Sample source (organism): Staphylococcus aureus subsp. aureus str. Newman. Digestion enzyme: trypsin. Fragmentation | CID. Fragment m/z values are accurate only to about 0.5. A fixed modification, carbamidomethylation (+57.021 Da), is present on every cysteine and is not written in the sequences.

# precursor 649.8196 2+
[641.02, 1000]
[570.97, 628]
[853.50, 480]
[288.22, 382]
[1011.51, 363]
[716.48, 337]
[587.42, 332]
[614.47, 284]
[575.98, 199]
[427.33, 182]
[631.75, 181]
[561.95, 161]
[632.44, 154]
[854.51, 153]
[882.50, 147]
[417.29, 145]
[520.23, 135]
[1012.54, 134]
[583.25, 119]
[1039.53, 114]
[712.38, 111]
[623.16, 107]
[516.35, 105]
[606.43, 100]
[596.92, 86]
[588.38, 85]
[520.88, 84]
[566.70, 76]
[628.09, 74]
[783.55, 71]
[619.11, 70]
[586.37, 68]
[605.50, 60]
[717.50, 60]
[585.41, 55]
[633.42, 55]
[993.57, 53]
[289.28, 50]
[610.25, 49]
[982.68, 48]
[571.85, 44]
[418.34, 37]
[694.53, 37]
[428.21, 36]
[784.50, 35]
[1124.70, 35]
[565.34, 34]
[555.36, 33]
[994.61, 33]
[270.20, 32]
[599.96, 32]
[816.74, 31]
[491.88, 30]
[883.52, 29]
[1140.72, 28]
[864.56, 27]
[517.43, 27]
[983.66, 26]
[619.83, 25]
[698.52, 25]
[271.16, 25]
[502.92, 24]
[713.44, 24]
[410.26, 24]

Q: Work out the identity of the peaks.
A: y2 +LR = 288.22, y3 +E = 417.29, y4 +V = 516.35, y5 +A = 587.42, y6 +E = 716.48, y7 +H = 853.50, y7++ = 427.33, y8 +E = 982.68, y8++ = 491.88, y9 +G = 1039.53, y9++ = 520.23, y10 +T = 1140.72, y10++ = 570.97, y11++ +S = 614.47, b6 = 583.25, b7 +E = 712.38, b9 +AV = 882.50, b10 +E = 1011.51, b11 +L = 1124.70, y2-H2O = 270.20, y6-H2O = 698.52, y10-H2O++ = 561.95, b6-H2O = 565.34, b9-H2O = 864.56, b10-H2O = 993.57, precursor-H2O++ = 641.02, y4 iso1 = 517.43, y5 iso1 = 588.38, b7 iso1 = 713.44, y6 iso1 = 717.50, y7 iso1 = 854.51, b9 iso1 = 883.52, y8 iso1 = 983.66, b10-H2O iso1 = 994.61, b10 iso1 = 1012.54

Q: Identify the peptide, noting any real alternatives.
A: ASTGEHEAVELR [99%]

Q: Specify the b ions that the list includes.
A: b6, b7, b9, b10 and b11.

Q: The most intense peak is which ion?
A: Peak at m/z 641.02, assigned precursor-H2O++: the whole peptide after loss of water.